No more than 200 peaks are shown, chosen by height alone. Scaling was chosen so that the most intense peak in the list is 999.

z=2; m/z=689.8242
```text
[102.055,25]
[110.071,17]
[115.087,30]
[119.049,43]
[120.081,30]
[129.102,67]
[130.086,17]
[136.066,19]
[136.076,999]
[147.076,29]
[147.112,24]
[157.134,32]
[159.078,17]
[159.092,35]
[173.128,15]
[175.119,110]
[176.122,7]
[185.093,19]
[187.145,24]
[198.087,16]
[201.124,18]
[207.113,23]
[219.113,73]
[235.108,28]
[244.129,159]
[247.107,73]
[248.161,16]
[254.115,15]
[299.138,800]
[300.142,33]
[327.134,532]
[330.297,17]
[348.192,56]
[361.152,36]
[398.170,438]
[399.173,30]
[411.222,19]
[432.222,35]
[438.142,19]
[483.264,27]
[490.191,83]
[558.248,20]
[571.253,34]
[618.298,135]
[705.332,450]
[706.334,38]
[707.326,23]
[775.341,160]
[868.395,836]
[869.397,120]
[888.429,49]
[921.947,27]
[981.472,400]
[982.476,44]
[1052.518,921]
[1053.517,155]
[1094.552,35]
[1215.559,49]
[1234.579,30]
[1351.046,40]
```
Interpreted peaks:
- y1+, 175.119
- y3+, 432.222
- y4+, 618.298
- y5+, 705.332
- y6+, 868.395
- y7+, 981.472
- y8+, 1052.518
- b2+, 327.134
- b3+, 398.170
- a2+, 299.138
- int YA-CO, 207.113
- int YA, 235.108
- int YAL, 348.192
- imm E, 102.055
- imm Y, 136.076
- imm W, 159.092
- y1+ M+1, 176.122
- a2+ M+1, 300.142
- b3+ M+1, 399.173
- y5+ M+1, 706.334
- y6+ M+1, 869.397
- y7+ M+1, 982.476
- y8+ M+1, 1053.517
Match: YYALYSWQER (99%)
Mods: none
Chemical formula: C66H87N15O18
Calculated monoisotopic mass: 1377.6354 Da
Precursor error: -1.1 ppm
Share of listed intensity explained: 81%
Backbone bonds with an ion: 7 of 9
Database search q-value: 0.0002
Protein's organism: Drosophila melanogaster

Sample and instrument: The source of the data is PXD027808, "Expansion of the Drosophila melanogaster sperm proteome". Organism: Drosophila melanogaster. Sample conditions: strain: w1118; material: sperm from seminal vesicles; time: 7 days old; medium: cornmeal medium. Protein cleavage by trypsin. The instrument in this experiment was Q Exactive.